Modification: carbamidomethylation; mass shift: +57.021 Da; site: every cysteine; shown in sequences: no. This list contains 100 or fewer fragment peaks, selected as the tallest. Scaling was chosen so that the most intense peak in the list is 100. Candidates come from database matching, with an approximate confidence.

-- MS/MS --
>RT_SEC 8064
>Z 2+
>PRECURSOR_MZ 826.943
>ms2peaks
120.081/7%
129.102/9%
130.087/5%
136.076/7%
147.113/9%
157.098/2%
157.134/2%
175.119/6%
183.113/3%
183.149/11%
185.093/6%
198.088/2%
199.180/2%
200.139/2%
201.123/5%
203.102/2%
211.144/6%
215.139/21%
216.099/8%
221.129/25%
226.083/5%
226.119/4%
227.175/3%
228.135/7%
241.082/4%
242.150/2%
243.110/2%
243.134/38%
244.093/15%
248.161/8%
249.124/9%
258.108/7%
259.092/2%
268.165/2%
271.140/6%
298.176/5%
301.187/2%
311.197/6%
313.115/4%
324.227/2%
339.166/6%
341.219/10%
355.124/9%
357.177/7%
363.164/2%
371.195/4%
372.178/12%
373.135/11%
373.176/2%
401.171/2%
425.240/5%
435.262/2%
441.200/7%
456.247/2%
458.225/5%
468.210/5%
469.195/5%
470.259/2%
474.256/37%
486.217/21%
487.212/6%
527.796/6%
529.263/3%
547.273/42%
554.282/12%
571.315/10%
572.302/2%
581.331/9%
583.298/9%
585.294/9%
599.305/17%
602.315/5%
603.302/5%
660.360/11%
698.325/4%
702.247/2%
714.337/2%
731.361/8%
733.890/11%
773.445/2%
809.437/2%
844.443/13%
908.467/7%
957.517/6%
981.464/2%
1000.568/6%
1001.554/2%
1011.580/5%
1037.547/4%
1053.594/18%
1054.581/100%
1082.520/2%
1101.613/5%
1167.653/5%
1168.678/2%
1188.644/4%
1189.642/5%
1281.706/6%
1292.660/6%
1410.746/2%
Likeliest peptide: LEENLPILQQ(deam)PTEK (confidence 0.60); or LEENLPILQ(deam)QPTEK (confidence 0.40)
The doubt is over which residue is modified.
From protein: Perilipin-3 (PLIN3, O60664)
Location: 103-116
Explained peaks, taking the likeliest candidate: 147.113 is y1, 474.256 is y4, 603.302 is y5, 731.361 is y6, 844.443 is y7, 957.517 is y8, 1054.581 is y9, 527.796 is y9 2+, 1167.653 is y10, 1281.706 is y11, 1410.746 is y12, 243.134 is b2, 372.178 is b3, 486.217 is b4, 599.305 is b5, 809.437 is b7, 129.102 is y1-H2O, 130.087 is y1-NH3, 456.247 is y4-H2O, 585.294 is y5-H2O, 714.337 is y6-NH3, 470.259 is y8-H2O 2+, 1037.547 is y9-NH3, 468.210 is b4-H2O, 469.195 is b4-NH3, 215.139 is a2, 458.225 is a4, 183.149 is int(LP-CO), 199.180 is int(IL-CO), 200.139 is int(NL-CO), 211.144 is int(LP), 216.099 is int(EN-CO), 226.083 is int(EN-H2O), 227.175 is int(IL), 228.135 is int(NL), 241.082 is int(EE-H2O), 242.150 is int(LQ), 244.093 is int(EN), 258.108 is int(QQ(deam)), 259.092 is int(EE), 324.227 is int(LPI), 339.166 is int(ENL-H2O), 355.124 is int(EEN-H2O), 357.177 is int(ENL), 371.195 is int(LQQ(deam)), 373.135 is int(EEN), 581.331 is int(PILQQ(deam))

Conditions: Organism of origin: Homo sapiens. Sample conditions: material: cord blood-derived erythroid cells; fraction: SCX fraction 1; method: Q Exactive, label-free. The enzyme used for digestion was trypsin. Fragmentation type: HCD.